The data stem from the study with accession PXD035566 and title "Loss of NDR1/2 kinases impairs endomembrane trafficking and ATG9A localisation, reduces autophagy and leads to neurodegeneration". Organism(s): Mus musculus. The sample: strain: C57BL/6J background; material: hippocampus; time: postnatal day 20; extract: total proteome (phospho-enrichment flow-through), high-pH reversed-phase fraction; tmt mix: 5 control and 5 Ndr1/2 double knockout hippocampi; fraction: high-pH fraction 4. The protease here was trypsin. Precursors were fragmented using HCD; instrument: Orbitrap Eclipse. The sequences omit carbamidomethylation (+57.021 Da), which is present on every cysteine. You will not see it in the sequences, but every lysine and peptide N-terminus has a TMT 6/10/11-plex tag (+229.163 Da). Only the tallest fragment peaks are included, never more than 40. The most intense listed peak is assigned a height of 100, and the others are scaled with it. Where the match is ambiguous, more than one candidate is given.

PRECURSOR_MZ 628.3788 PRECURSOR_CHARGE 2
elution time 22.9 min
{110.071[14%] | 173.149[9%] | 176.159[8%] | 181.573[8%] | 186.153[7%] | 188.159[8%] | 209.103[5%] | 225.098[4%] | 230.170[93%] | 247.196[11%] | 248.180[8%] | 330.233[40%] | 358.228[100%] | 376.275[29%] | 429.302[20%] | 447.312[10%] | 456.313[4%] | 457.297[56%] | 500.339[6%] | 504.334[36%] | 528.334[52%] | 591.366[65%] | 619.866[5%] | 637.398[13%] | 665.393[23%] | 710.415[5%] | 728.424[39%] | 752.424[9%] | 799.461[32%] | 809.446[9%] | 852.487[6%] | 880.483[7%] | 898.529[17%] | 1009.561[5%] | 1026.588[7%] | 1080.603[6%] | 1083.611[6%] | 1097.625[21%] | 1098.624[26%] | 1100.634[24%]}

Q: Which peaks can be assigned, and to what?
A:
| m/z | ion |
|---|---|
| 110.071 | Imm-H |
| 209.103 | int. AH |
| 225.098 | int. HS |
| 230.170 | intact tag |
| 330.233 | a1 |
| 358.228 | b1 |
| 376.275 | y1 |
| 429.302 | a2 |
| 447.312 | y2 |
| 457.297 | b2 |
| 500.339 | a3 |
| 504.334 | y3 |
| 528.334 | b3 |
| 591.366 | y4 |
| 619.866 | precursor-NH3++ |
| 637.398 | a4 |
| 665.393 | b4 |
| 710.415 | y5-H2O |
| 728.424 | y5 |
| 752.424 | b5 |
| 799.461 | y6 |
| 809.446 | b6 |
| 852.487 | a7 |
| 880.483 | b7 |
| 898.529 | y7 |

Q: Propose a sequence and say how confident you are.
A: QVAHSGAK, 99%